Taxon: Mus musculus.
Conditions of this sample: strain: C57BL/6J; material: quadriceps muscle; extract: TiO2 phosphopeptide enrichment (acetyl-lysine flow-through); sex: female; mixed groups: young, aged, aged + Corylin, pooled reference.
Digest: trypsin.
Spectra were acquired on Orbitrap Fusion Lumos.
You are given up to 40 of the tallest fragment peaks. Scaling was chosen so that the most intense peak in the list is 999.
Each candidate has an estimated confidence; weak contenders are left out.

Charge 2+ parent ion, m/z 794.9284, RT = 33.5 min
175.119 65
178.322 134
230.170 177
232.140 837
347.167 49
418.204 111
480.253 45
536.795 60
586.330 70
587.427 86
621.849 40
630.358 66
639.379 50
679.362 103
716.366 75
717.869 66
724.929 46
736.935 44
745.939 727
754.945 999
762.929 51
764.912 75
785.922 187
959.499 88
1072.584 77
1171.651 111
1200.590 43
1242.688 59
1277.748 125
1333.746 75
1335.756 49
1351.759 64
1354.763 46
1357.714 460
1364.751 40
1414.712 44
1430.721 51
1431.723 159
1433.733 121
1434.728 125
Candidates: {"(tmt)-K(tmt)Y(ph)EIVADGR": "99%"}
Mods: a TMT 6/10/11-plex tag on the N-terminus, a TMT 6/10/11-plex tag on K1 and phosphorylation on Y2
Formula: C62[13C]8H116N15[15N]2O22P
Share of listed intensity explained: 57%
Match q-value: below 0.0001
Species: Mus musculus
Explained peaks: {"175.119": "y1", "230.170": "cleaved tag", "232.140": "y2", "347.167": "y3", "418.204": "y4", "536.795": "b4++", "586.330": "b5++", "587.427": "b1", "621.849": "b6++", "630.358": "y6", "679.362": "b7++", "745.939": "p-H3PO4++", "785.922": "p-H2O++", "959.499": "b3", "1072.584": "b4", "1171.651": "b5", "1242.688": "b6", "1357.714": "b7"}